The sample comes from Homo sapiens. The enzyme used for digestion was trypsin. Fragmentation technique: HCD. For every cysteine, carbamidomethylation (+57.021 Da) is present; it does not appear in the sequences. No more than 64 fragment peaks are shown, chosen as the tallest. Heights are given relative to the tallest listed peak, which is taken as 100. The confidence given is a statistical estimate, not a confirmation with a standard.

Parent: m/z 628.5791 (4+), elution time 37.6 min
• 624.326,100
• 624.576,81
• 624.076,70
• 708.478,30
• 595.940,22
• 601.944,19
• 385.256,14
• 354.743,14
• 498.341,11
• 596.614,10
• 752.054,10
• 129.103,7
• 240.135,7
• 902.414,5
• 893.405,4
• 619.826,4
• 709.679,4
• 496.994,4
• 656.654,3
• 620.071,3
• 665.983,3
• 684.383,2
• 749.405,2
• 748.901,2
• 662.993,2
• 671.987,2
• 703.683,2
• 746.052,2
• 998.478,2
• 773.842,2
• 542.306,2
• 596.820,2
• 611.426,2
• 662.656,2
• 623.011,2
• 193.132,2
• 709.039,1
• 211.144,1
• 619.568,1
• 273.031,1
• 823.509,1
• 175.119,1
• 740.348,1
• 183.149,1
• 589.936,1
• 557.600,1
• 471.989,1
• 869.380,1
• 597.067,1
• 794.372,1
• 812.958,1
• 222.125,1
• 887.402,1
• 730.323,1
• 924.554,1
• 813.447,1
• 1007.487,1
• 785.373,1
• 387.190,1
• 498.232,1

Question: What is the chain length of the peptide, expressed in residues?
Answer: Peptide length = 21 residues.

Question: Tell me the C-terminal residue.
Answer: It is arginine (R).

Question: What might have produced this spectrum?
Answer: EKEEELEKEEGEKTDPILPIR
ID confidence: 0.99

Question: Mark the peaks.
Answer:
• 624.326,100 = prec-17(4+)
• 624.576,81 = prec-17(4+) 13C
• 624.076,70 = prec-18(4+)
• 708.478,30 = y6
• 595.940,22 = ?
• 601.944,19 = b15(3+)
• 385.256,14 = y3
• 354.743,14 = y6(2+)
• 498.341,11 = y4
• 596.614,10 = ?
• 752.054,10 = y19(3+)
• 129.103,7 = ?
• 240.135,7 = b2-18
• 902.414,5 = b15(2+)
• 893.405,4 = b15-18(2+)
• 619.826,4 = ?
• 709.679,4 = b18(3+)
• 496.994,4 = ?
• 656.654,3 = ?
• 620.071,3 = ?
• 665.983,3 = ?
• 684.383,2 = y12(2+)
• 749.405,2 = y13(2+) 13C
• 748.901,2 = y13(2+)
• 662.993,2 = ?
• 671.987,2 = b17(3+)
• 703.683,2 = ?
• 746.052,2 = ?
• 998.478,2 = b8-17
• 773.842,2 = ?
• 542.306,2 = y14(3+)
• 596.820,2 = ?
• 611.426,2 = y5
• 662.656,2 = ?
• 623.011,2 = y16(3+)
• 193.132,2 = y3(2+)
• 709.039,1 = y18(3+)
• 211.144,1 = internal PI
• 619.568,1 = ?
• 273.031,1 = ?
• 823.509,1 = y7
• 175.119,1 = y1
• 740.348,1 = b6-18
• 183.149,1 = internal PI-28
• 589.936,1 = ?
• 557.600,1 = ?
• 471.989,1 = ?
• 869.380,1 = ?
• 597.067,1 = ?
• 794.372,1 = b13(2+)
• 812.958,1 = y14(2+)
• 222.125,1 = ?
• 887.402,1 = b7
• 730.323,1 = b12(2+)
• 924.554,1 = y8
• 813.447,1 = ?
• 1007.487,1 = b17(2+)
• 785.373,1 = b13-18(2+)
• 387.190,1 = b3
• 498.232,1 = ?

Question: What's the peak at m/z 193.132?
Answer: m/z 193.132 is y3(2+): the last 3 residues (PIR), charge 2+.